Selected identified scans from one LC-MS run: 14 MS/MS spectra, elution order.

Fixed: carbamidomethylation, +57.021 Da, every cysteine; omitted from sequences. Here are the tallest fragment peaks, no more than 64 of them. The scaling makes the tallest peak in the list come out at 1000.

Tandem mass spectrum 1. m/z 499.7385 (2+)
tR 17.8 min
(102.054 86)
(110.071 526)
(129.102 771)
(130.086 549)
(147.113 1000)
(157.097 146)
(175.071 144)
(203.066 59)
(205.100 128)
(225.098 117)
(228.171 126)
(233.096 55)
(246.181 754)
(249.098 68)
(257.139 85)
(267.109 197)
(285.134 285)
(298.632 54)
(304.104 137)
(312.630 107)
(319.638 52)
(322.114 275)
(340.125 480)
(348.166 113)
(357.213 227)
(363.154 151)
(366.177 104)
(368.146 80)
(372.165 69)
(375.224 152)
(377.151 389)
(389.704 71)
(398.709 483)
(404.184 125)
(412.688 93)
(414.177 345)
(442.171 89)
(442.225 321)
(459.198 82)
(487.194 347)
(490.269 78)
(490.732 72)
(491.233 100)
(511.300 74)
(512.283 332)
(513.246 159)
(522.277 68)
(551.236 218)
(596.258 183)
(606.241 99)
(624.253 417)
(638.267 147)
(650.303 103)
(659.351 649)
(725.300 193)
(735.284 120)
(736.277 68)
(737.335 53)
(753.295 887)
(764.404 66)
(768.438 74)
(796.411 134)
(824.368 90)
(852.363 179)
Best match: DSHFHEVK (very strong, 99%)
Assigned peaks:
Imm-E 102.054
Imm-H 110.071
y1-H2O 129.102
y1-NH3 130.086
y1 147.113
a2 175.071
b2 203.066
internal SH 225.098
y2-H2O 228.171
y2 246.181
internal HE-H2O 249.098
internal HF-CO 257.139
internal HE 267.109
internal HF 285.134
b5++ 312.630
b3-H2O 322.114
b3 340.125
internal HEV-H2O 348.166
y3-H2O 357.213
internal HEV 366.177
b6-H2O++ 368.146
internal SHF 372.165
y3 375.224
b6++ 377.151
y6-H2O++ 389.704
y6++ 398.709
internal FHE 414.177
y7++ 442.225
a4 459.198
b4 487.194
prec-H2O++ 490.732
y4 512.283
internal FHEV 513.246
internal HFHE 551.236
a5 596.258
b5-H2O 606.241
b5 624.253
y5 659.351
a6 725.300
b6-H2O 735.284
b6 753.295
y6 796.411
a7 824.368
b7 852.363

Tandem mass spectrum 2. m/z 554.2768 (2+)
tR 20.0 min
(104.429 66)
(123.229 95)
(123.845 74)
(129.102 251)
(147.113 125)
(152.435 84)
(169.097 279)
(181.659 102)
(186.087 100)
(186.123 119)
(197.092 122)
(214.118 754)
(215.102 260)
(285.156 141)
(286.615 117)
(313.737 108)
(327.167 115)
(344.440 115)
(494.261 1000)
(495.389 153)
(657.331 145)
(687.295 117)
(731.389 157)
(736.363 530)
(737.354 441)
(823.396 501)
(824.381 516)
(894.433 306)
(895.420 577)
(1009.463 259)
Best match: VNASGGQPSYK (very strong, 99%)
Assigned peaks:
y1-H2O 129.102
y1 147.113
internal NA 186.087
a2 186.123
b2-NH3 197.092
b2 214.118
b3 285.156
y4 494.261
y7 736.363
y8 823.396
y9 894.433

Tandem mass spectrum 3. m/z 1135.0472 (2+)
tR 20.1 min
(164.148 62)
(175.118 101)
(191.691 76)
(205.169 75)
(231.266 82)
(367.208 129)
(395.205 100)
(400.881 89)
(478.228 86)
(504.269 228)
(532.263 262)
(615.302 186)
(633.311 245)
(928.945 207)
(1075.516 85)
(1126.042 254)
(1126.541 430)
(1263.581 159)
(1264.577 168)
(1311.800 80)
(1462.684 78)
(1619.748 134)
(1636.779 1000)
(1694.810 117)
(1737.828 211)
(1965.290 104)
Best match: VTGHHTPLYSTNPKEESTDR (strong, 90%)
Assigned peaks:
y1 175.118
a4 367.208
b4 395.205
y4 478.228
a5 504.269
b5 532.263
b6-H2O 615.302
b6 633.311
y16-H2O++ 928.945
prec-H2O++ 1126.042
prec-NH3++ 1126.541
y11 1263.581
y11 13C 1264.577
y14-NH3 1619.748
y14 1636.779
y15 1737.828

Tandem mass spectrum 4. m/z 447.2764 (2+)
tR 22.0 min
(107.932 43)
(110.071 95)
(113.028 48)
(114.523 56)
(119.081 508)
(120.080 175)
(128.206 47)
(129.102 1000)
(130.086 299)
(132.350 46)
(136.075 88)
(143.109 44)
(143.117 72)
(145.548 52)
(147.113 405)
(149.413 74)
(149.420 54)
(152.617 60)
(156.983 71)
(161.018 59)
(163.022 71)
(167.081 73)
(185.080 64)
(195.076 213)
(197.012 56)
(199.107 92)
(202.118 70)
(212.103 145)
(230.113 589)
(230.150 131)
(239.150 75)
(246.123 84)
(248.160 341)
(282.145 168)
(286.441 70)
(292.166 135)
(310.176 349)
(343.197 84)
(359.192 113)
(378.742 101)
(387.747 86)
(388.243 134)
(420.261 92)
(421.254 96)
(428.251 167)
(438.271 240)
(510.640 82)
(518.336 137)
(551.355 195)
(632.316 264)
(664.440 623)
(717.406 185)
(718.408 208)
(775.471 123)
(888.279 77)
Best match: TQLLKYK (very strong, 99%)
Assigned peaks:
y1-H2O 129.102
y1-NH3 130.086
Imm-Y 136.075
y1 147.113
a2 202.118
b2-H2O 212.103
b2 230.113
y2-H2O 292.166
y2 310.176
b3 343.197
y6-NH3++ 388.243
y3-H2O 420.261
y3 438.271
internal LLKY 518.336
y4 551.355
y5 664.440
y6-NH3 775.471

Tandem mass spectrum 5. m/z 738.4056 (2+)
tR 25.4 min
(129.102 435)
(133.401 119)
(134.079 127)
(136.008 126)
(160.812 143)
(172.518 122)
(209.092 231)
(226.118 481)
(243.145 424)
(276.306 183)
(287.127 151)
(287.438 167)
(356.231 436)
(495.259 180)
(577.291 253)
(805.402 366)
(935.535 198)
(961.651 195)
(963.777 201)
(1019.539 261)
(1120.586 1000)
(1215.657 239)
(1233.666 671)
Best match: NKLTTLDLSQNTK (strong, 90%)
Assigned peaks:
y1-H2O 129.102
b2-NH3 226.118
b2 243.145
b3 356.231
y5 577.291
y7 805.402
y9 1019.539
y10 1120.586
y11-H2O 1215.657
y11 1233.666

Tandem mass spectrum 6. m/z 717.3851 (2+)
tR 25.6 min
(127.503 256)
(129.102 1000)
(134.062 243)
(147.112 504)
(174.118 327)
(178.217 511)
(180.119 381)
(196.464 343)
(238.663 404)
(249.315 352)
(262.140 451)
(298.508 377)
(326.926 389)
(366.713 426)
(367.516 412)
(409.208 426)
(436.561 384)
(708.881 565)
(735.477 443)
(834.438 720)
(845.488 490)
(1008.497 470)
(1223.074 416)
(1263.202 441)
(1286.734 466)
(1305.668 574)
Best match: KPTVSSPNTIFDK (very strong, 99%)
Assigned peaks:
y1-H2O 129.102
y1 147.112
y2 262.140
y3 409.208
y7 834.438
y9 1008.497
y12 1305.668

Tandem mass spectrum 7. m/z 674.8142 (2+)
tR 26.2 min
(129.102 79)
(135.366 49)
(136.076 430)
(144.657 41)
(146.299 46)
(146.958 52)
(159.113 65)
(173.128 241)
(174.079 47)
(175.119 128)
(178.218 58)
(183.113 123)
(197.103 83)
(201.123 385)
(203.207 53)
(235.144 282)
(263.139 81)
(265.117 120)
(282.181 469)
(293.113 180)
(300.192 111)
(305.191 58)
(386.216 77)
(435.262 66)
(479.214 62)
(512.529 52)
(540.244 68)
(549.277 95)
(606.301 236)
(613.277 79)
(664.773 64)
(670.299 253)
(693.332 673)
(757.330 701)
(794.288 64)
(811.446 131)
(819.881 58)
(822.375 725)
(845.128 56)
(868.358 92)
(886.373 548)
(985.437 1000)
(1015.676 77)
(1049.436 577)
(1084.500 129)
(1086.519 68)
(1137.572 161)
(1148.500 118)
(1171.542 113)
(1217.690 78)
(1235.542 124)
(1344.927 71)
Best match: LSVYESGYQM[+15.9949]R (very strong, 99%)
Assigned peaks:
Imm-Y 136.076
a2 173.128
y1 175.119
b2-H2O 183.113
b2 201.123
internal VY-CO 235.144
internal VY 263.139
internal YE-CO 265.117
b3-H2O 282.181
internal YE 293.113
b3 300.192
y3-CH4SO 386.216
internal SVYE 479.214
y4-CH4SO 549.277
y5-CH4SO 606.301
y4 613.277
y5 670.299
y6-CH4SO 693.332
y6 757.330
y7-CH4SO 822.375
y7-H2O 868.358
y7 886.373
y8-CH4SO 985.437
y8 1049.436
y9-CH4SO 1084.500
y9 1148.500
y10-CH4SO 1171.542
y10 1235.542

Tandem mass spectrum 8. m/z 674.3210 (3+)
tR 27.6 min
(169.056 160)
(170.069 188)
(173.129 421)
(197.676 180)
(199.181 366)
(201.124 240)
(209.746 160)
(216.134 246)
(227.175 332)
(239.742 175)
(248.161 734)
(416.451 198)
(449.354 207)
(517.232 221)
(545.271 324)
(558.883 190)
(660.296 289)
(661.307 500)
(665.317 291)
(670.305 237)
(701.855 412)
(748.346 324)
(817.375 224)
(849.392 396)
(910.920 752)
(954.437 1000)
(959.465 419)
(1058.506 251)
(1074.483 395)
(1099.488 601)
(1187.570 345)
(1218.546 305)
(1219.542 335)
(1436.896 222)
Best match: ISSESDSKIDWLDHSSSK (strong, 90%)
Assigned peaks:
a2 173.129
b2 201.124
y2-H2O 216.134
y5 545.271
y6 660.296
y12++ 701.855
y16++ 910.920
y17++ 954.437
y8 959.465
y9 1074.483
y10 1187.570

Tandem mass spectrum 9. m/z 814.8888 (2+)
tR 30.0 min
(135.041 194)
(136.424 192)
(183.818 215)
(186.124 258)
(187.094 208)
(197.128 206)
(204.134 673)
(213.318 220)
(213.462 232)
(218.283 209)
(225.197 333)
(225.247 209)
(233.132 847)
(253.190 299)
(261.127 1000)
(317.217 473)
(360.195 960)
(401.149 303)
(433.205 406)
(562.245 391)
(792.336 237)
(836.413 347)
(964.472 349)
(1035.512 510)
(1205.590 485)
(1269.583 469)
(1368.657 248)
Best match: M[+15.9949]LVSM[+15.9949]AGAMSTAEIGK (strong, 90%)
Assigned peaks:
y2-H2O 186.124
b2-CH4SO 197.128
y2 204.134
a2 233.132
b2 261.127
y3 317.217
b3 360.195
y8 836.413
y10 964.472
y11 1035.512
y13-CH4SO 1205.590
y13 1269.583
y14 1368.657

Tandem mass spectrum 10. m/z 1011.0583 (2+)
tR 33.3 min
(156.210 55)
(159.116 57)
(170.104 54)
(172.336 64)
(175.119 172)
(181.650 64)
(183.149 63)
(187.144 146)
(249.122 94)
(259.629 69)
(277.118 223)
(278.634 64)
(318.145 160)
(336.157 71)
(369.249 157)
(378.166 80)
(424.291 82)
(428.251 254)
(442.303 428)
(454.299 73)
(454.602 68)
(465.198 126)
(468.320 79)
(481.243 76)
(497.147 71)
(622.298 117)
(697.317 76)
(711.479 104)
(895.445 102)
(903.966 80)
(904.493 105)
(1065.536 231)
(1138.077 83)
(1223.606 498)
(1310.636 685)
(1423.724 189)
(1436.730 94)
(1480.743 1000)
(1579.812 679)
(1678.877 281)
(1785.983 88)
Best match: TIKVVGLSGTGTTALTTNMR (strong, 90%)
Assigned peaks:
y1 175.119
a2 187.144
internal VVGL 369.249
b4-H2O 424.291
b4 442.303
y5 622.298
b7 711.479
y10 1065.536
y12 1223.606
y13 1310.636
y14 1423.724
y15 1480.743
y16 1579.812
y17 1678.877

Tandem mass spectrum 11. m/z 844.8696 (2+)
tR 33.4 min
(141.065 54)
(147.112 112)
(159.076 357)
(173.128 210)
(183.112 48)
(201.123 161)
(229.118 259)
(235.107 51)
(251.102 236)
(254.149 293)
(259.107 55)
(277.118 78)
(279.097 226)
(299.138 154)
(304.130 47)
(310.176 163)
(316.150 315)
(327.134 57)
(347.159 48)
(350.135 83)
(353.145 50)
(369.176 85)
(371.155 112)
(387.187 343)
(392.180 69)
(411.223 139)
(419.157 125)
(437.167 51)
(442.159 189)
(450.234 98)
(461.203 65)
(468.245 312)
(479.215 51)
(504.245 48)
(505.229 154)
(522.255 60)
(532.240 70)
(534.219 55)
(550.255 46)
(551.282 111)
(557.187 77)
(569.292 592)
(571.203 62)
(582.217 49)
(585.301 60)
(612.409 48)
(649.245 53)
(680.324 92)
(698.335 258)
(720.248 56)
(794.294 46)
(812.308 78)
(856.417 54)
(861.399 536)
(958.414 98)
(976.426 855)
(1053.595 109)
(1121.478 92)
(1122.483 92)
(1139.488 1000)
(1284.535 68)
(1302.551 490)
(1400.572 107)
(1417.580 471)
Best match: ASLDYYDYETGTYK (very strong, 99%)
Assigned peaks:
b2-H2O 141.065
y1 147.112
b2 159.076
internal SL-CO 173.128
internal SL-H2O 183.112
internal SL 201.123
internal LD 229.118
internal DY-CO 251.102
b3-H2O 254.149
internal DY 279.097
internal YY-CO 299.138
y2 310.176
internal SLD 316.150
internal YY 327.134
b4-H2O 369.176
b4 387.187
internal LDY 392.180
y3 411.223
internal DYY 442.159
y4-H2O 450.234
y4 468.245
internal SLDY 479.215
a5 522.255
b5-H2O 532.240
b5 550.255
y5-H2O 551.282
internal DYYD 557.187
y5 569.292
internal YDYE 571.203
y6-H2O 680.324
y6 698.335
y7 861.399
y8-H2O 958.414
y8 976.426
y9-H2O 1121.478
y9-H2O 13C 1122.483
y9 1139.488
y10-H2O 1284.535
y10 1302.551
y11 1417.580

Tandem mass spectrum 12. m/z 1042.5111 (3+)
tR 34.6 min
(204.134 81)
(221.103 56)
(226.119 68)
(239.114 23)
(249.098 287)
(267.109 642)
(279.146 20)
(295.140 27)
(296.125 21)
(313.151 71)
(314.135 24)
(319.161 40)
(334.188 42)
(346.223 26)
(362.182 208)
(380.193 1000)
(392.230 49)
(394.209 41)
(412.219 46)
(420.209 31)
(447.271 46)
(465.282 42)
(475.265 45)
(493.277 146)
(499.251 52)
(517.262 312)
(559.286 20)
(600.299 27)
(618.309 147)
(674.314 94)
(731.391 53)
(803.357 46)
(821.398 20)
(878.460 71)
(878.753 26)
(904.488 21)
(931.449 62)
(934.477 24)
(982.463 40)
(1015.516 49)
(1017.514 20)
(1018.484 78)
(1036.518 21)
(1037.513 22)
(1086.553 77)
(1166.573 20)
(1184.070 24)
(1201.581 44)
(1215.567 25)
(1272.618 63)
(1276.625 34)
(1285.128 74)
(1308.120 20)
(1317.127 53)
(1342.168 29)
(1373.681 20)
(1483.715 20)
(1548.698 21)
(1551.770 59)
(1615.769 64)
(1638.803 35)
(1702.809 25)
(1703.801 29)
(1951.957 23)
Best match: EHIIPQSVFDEKSPM[+15.9949]VADAHFITPTDGK (very strong, 99%)
Assigned peaks:
y2 204.134
internal PQ 226.119
a2 239.114
b2-H2O 249.098
b2 267.109
internal PQS-H2O 295.140
internal PTD-H2O 296.125
internal PQS 313.151
internal PTD 314.135
y3 319.161
b3-H2O 362.182
b3 380.193
b7-H2O++ 394.209
internal PQSV 412.219
y4 420.209
a4 465.282
b4-H2O 475.265
b4 493.277
y5-H2O 499.251
y5 517.262
internal PQSVF 559.286
y6-H2O 600.299
y6 618.309
internal PQSVFD 674.314
y7 731.391
y8 878.460
b8 904.488
y9 1015.516
prec-H2O+++ 1036.518
y10 1086.553
b10 1166.573
y11 1201.581
y12 1272.618
y24-CH4SO++ 1285.128
y24-H2O++ 1308.120
y24++ 1317.127
y25++ 1373.681
y15-CH4SO 1551.770
y15 1615.769
y16-CH4SO 1638.803
y16 1702.809
y16 13C 1703.801

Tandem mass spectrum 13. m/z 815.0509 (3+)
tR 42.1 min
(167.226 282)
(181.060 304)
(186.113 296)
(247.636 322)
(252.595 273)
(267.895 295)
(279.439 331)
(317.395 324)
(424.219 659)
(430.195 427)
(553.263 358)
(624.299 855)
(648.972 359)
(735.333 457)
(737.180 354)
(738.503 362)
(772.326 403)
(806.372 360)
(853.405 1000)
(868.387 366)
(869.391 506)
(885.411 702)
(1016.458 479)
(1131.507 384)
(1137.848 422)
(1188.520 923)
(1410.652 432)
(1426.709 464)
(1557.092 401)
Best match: QDDLHYLISGLGDYTQAEGGYK (strong, 90%)
Assigned peaks:
y4 424.219
internal TQAE 430.195
y5 553.263
y6 624.299
y7-NH3 735.333
b6 772.326
y8 853.405
b7-NH3 868.387
b7 885.411
y11 1188.520
b13-NH3 1410.652

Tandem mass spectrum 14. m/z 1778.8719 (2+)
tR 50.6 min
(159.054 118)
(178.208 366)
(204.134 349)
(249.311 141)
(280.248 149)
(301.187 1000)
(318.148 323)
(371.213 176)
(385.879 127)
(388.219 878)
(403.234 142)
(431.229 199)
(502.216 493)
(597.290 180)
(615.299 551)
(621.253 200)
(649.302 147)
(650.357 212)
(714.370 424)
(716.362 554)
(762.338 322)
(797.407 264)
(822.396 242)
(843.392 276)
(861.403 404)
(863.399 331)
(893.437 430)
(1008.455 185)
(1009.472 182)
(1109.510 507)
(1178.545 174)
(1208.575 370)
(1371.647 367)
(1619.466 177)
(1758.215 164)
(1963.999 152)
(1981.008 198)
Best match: AVSDEIVM[+15.9949]PYGIAVDPVSLNVYVTDAGDYVSPGK (strong, 90%)
Assigned peaks:
y2 204.134
y3 301.187
y4 388.219
internal PYGI 431.229
b5 502.216
b6-H2O 597.290
b6 615.299
y6 650.357
b7 714.370
b8-CH4SO 797.407
y8 822.396
b8-H2O 843.392
b8 861.403
y9 893.437
y10 1008.455
y11 1109.510
b11 1178.545
y12 1208.575
y13 1371.647
y19 1981.008

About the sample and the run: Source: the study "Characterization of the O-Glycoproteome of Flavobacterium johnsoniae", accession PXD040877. Organism(s): Flavobacterium johnsoniae UW101. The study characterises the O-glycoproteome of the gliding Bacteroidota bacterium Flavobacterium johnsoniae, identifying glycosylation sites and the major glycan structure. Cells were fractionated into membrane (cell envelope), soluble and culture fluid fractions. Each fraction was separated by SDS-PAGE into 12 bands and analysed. Cleaved with trypsin. Mass spectrometer: Orbitrap Fusion Lumos.